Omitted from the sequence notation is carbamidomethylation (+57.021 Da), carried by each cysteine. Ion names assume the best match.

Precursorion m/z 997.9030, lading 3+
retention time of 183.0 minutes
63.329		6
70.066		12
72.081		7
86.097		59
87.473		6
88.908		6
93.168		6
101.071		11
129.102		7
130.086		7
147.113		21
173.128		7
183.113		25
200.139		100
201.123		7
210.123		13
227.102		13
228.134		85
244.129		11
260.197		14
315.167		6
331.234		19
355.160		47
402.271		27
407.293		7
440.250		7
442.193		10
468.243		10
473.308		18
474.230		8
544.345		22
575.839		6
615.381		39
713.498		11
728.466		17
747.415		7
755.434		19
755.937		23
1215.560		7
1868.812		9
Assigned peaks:
| m/z | ion |
|---|---|
| 70.066 | immonium P |
| 72.081 | immonium V |
| 86.097 | immonium L/I |
| 101.071 | a1 |
| 129.102 | y1-H2O |
| 130.086 | y1-NH3 |
| 147.113 | y1 |
| 173.128 | internal-LS-CO |
| 183.113 | internal-LS-H2O |
| 200.139 | a2 |
| 201.123 | internal-LS |
| 210.123 | b2-H2O |
| 227.102 | internal-PE |
| 228.134 | b2 |
| 260.197 | y2 |
| 315.167 | internal-ISN |
| 331.234 | y3 |
| 355.160 | internal-PEQ |
| 402.271 | y4 |
| 442.193 | internal-SPEQ |
| 468.243 | internal-PEQI |
| 473.308 | y5 |
| 544.345 | y6 |
| 575.839 | b11-NH3²⁺ |
| 615.381 | y7 |
| 728.466 | y8 |
| 755.434 | y15²⁺ |
| 755.937 | y15²⁺ isotope |
Suggested sequence: QVPPPHLLTLADLSPEQISNLIAAAAALK
Estimated probability: 0.90
Modifications: none
Elemental formula: C136H227N35O40
Calculated monoisotopic mass: 2990.6805 Da
Matched intensity: 88%
Species: Cryptococcus neoformans

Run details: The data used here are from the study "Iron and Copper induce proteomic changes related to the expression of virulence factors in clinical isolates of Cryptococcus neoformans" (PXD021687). The sample is from Cryptococcus neoformans VNI. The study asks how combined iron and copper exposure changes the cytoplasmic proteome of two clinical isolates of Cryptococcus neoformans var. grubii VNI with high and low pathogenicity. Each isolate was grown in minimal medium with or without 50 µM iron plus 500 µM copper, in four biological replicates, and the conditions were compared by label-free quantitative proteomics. Experimental condition: strain: clinical isolate 2807 (VNI); material: cytoplasmic protein extract of yeast cells; medium: minimal medium. The proteins were cleaved with trypsin. These spectra were measured on Q Exactive HF.